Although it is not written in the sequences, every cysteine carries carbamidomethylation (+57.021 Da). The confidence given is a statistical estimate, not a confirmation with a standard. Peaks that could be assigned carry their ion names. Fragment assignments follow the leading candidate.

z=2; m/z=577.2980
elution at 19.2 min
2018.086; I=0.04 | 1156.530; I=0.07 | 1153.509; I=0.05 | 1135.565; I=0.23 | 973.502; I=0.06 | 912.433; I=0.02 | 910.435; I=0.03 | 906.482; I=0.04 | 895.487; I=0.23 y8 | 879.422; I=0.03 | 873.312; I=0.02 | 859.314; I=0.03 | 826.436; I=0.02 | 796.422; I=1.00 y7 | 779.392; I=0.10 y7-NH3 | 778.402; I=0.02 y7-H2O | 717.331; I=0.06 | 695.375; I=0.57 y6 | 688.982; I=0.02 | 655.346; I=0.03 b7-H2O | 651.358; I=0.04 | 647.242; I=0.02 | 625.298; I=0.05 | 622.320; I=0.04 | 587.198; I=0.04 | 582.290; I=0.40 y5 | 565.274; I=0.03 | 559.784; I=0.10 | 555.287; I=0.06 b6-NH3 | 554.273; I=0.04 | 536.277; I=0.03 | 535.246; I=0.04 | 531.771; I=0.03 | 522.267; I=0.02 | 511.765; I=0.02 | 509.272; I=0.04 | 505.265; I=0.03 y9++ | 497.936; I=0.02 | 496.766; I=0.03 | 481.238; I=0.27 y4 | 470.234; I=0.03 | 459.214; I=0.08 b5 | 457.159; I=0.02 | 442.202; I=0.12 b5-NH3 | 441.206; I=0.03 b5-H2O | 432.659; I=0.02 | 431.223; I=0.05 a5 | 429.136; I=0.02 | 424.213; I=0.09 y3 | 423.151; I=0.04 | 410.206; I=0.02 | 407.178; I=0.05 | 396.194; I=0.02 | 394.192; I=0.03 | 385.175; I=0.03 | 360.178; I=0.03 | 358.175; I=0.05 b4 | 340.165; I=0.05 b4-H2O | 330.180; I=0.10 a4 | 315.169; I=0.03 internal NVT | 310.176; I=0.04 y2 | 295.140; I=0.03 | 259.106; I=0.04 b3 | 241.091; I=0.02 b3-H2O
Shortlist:
- GSNVTITGNYK 99%
Precursor error: +3.4 ppm; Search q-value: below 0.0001; Organism: Flavobacterium johnsoniae; Order taken from the database: G1-S2, Y10-K11

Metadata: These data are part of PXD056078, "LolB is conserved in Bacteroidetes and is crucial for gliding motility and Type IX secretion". This sample is of Flavobacterium johnsoniae origin. Digestion enzyme: trypsin. Mass spectrometer used: timsTOF Pro.